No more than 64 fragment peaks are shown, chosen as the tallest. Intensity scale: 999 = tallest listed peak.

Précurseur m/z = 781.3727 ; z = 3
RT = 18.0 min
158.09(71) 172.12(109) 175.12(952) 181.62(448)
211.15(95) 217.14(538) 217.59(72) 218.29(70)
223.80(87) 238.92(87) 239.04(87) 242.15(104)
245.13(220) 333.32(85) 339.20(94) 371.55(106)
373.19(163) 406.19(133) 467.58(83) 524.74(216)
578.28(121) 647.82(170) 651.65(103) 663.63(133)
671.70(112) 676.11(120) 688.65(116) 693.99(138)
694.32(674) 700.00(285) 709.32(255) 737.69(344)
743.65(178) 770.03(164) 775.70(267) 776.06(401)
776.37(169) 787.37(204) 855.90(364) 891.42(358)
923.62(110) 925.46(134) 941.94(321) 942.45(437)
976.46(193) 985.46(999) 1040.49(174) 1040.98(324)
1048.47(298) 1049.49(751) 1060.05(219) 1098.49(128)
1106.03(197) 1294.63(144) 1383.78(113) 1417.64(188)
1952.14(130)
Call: MLQSTAHRPSGQPQNMTASGDK
Estimated confidence: 0.99
Chemical formula: C94H156N32O34S2 | Theoretical neutral mass: 2341.0903 Da | Precursor mass error: +2.5 ppm | Share of listed intensity explained: 60% | Precursor neutral mass: 2341.096 Da | Stretches of unproven order: P9-Q12, P13-N15, T17-A18, S19-G20
Matched peaks: a2+ (217.14), int. LQ (242.15), b2+ (245.13), b3+ (373.19), y4+ (406.19), y10++ (524.74), y6+ (578.28), b12++ (647.82), y20+++ (700.00), y7+ (709.32), y21+++ (737.69), prec-NH3+++ (775.70), y15++ (787.37), y16++ (855.90), y17++ (891.42), b8+ (925.46), y18++ (941.94), y18++ iso1 (942.45), y19-H2O++ (976.46), y19++ (985.46), y20-H2O++ (1040.49), b20++ (1040.98), y10+ (1048.47), y20++ (1049.49), b21++ (1098.49), y21++ (1106.03), b12+ (1294.63), y14+ (1417.64)

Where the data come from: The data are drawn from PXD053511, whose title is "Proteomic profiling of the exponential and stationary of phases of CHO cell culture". The sample under study is from Cricetulus griseus. Proteins were cut into peptides with trypsin. MS/MS on Orbitrap Eclipse, fragmentation by HCD.